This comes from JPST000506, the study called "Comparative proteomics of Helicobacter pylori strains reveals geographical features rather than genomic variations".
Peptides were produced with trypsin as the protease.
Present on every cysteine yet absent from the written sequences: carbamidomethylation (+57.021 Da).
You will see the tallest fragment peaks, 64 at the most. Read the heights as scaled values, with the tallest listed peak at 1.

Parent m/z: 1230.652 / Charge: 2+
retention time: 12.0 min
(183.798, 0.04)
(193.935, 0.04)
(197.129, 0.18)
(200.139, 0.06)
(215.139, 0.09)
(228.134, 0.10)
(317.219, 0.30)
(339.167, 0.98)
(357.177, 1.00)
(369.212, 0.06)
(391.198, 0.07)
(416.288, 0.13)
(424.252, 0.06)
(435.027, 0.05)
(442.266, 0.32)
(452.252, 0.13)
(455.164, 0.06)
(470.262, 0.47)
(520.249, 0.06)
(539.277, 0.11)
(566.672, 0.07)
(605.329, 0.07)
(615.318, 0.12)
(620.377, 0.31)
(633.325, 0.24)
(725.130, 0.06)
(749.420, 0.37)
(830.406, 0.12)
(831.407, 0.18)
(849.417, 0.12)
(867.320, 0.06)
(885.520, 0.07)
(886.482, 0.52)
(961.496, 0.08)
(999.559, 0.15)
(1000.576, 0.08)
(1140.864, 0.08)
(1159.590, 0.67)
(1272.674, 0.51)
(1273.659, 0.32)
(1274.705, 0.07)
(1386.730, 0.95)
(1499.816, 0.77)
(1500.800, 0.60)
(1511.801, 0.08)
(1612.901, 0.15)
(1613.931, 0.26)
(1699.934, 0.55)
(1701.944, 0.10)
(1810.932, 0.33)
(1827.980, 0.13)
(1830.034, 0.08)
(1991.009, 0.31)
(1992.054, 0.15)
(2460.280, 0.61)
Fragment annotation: 317.219 is y3 +GIK | 416.288 is y4 +V | 620.377 is y6 +GF | 749.420 is y7 +E | 886.482 is y8 +H | 999.559 is y9 +L | 1159.590 is y10 +C | 1272.674 is y11 +L | 1386.730 is y12 +N | 1499.816 is y13 +L | 1612.901 is y14 +L | 1699.934 is y15 +S | 1827.980 is y16 +Q | 1991.009 is y17 +Y | 357.177 is b3 +EIN | 470.262 is b4 +L | 633.325 is b5 +Y | 961.496 is b8 +QSL | 1810.932 is y16-17 | 339.167 is b3-18 | 452.252 is b4-18 | 615.318 is b5-18 | 830.406 is b7-18 | 215.139 is a2 | 442.266 is a4 | 605.329 is a5 | 200.139 is internal-IN-28 | 228.134 is internal-IN | 391.198 is internal-NLY
Ranking:
  EINLYQSLLNLCLHEGFVGIK - 99%
Molecular formula: C112H178N28O32S; Explained intensity: 73%; Bond coverage: 15 of 20; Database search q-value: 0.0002